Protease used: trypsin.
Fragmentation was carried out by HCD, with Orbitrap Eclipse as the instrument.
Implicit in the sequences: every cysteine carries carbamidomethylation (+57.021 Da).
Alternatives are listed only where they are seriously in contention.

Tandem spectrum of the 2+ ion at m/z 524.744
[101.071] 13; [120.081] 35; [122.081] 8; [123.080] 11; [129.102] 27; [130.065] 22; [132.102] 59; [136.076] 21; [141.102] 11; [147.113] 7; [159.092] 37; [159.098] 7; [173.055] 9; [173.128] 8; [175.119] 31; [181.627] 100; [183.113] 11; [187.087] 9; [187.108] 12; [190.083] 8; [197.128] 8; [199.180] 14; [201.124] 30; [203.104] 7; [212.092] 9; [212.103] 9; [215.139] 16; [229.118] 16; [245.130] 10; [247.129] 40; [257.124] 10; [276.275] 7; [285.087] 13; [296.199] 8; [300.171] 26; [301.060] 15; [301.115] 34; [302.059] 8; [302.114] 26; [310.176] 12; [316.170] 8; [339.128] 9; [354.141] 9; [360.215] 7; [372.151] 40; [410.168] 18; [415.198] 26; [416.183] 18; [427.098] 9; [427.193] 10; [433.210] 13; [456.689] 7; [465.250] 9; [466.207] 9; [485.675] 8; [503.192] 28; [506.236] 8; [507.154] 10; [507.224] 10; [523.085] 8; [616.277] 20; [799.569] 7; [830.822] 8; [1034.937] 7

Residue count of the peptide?
9 residues.

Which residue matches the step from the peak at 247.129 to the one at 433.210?
Gap: 186.081 | Match: tryptophan (W) | Residue mass: 186.079

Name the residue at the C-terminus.
Leucine or isoleucine, written L/I.

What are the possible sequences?
DGQAMLWDL, 99%

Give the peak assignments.
132.102 is y1, 247.129 is y2, 433.210 is y3, 173.055 is b2, 301.115 is b3, 372.151 is b4, 503.192 is b5, 616.277 is b6, 229.118 is y2-H2O, 415.198 is y3-H2O, 354.141 is b4-H2O, 257.124 is internal-GQA, 316.170 is internal-AML, 101.071 is imm(Q), 159.092 is imm(W)

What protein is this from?
Small ribosomal subunit protein RACK1 (Rack1, A0A8C2MBB0), residues 213 to 221; number of other genes with the same peptide: 1.

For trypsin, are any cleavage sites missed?
None present.